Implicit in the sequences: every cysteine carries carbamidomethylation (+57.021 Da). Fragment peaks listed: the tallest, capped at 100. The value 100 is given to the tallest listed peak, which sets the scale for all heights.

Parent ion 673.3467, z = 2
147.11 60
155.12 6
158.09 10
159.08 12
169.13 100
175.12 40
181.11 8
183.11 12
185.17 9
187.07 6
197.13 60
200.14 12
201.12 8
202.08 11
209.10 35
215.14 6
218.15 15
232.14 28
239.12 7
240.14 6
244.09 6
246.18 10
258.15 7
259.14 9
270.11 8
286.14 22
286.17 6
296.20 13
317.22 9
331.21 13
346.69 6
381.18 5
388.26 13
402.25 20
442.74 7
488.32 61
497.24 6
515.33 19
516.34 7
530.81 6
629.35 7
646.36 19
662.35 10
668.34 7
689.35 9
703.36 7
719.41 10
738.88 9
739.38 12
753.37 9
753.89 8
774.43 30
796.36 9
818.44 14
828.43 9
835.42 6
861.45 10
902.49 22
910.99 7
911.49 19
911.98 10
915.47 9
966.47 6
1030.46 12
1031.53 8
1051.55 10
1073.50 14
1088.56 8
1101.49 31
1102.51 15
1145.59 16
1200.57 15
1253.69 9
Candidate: LSGGEQQMLAVGR 99%
Modified residues: none | Elemental formula: C55H96N18O19S | Calculated monoisotopic mass: 1344.6820 Da | Precursor error: -2.3 ppm | Share of listed intensity explained: 26% | Cleavages seen: 11 of 12 | Measured neutral mass: 1344.679 Da | Order not shown by the fragments: L1-S2
Fragment annotation: 175.12 -> y1; 232.14 -> y2; 331.21 -> y3; 402.25 -> y4; 515.33 -> y5; 646.36 -> y6; 774.43 -> y7; 902.49 -> y8; 1031.53 -> y9; 1088.56 -> y10; 1145.59 -> y11; 201.12 -> b2; 258.15 -> b3; 158.09 -> y1-NH3; 629.35 -> y6-NH3; 183.11 -> b2-H2O; 240.14 -> b3-H2O; 202.08 -> internal SGG; 244.09 -> internal GGE

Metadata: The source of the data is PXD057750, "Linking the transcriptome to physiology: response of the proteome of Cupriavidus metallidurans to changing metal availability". Taxonomy: Cupriavidus metallidurans CH34. Conditions of this sample: medium: Tris-buffered mineral salt medium with sodium gluconate. The protease here was trypsin. Mass spectrometer: Orbitrap Exploris 480. Fragmentation method: HCD.